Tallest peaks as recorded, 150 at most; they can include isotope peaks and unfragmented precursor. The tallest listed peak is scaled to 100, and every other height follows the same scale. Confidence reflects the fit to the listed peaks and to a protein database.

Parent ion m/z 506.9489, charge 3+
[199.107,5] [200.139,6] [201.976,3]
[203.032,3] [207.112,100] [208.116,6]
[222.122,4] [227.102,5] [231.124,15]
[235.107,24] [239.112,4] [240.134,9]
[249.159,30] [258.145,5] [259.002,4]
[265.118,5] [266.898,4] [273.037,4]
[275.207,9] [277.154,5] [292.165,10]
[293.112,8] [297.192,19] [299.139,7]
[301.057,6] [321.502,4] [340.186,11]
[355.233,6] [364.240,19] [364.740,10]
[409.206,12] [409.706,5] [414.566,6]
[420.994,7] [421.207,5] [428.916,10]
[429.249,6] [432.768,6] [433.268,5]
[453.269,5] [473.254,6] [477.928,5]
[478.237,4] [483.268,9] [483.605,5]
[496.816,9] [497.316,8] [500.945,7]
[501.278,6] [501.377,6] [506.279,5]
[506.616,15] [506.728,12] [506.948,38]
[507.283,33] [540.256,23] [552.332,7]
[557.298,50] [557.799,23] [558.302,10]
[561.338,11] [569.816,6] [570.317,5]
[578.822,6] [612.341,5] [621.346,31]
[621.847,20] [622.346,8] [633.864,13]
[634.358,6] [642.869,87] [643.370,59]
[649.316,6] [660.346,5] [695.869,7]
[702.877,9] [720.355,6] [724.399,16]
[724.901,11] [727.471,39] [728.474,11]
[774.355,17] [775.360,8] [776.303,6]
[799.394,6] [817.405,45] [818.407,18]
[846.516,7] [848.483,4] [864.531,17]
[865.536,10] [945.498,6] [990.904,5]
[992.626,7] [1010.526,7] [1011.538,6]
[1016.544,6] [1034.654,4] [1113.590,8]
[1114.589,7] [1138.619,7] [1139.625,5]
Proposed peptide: AYYEKHPELLKK (very high, 99%)
Mods: none
Chemical formula: C72H111N17O19
Error: +0.4 ppm
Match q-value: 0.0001
Protein match: Altered inheritance of mitochondria protein 21 (CTHT_0042770, G0SAM1)
Location: 252-263
Order taken from the database: P7-E8
Assignments: int. PE-CO 199.107; a2 207.112; a2 isotope 208.116; int. PE 227.102; b2 235.107; int. EK-H2O 240.134; int. EK 258.145; int. YE-CO 265.118; y2 275.207; int. YE 293.112; int. PEL 340.186; y6-H2O++ 355.233; y6++ 364.240; y6++ isotope 364.740; int. YEK 421.207; y10+++ 428.916; y10+++ isotope 429.249; y7++ 432.768; y7++ isotope 433.268; int. PELL 453.269; y11+++ 483.268; y11+++ isotope 483.605; y8++ 496.816; y8++ isotope 497.316; precursor-H2O+++ 500.945; precursor-H2O+++ isotope 501.278; y4 501.377; precursor+++ 506.948; precursor+++ isotope 507.283; y9-H2O++ 552.332; y9++ 561.338; y10-H2O++ 633.864; y10++ 642.869; y10++ isotope 643.370; y11++ 724.399; y11++ isotope 724.901; y6 727.471; y6 isotope 728.474; b6-H2O 774.355; b6-H2O isotope 775.360; y7-H2O 846.516; y7 864.531; y7 isotope 865.536; y8 992.626
Likely co-fragmented peptide: IYKPAKPATQSGEK (3+, m/z 506.62): b2 277.154; y6 649.316; y7 720.355; y8 817.405; y9 945.498; y11 1113.590

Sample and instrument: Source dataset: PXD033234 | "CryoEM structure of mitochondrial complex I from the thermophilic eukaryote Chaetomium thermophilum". The sample derives from Thermochaetoides thermophila. Recorded for this sample: material: purified mitochondrial complex I. Protease for the digest: trypsin. The instrument in this experiment was Orbitrap Fusion Lumos; ions were fragmented by HCD.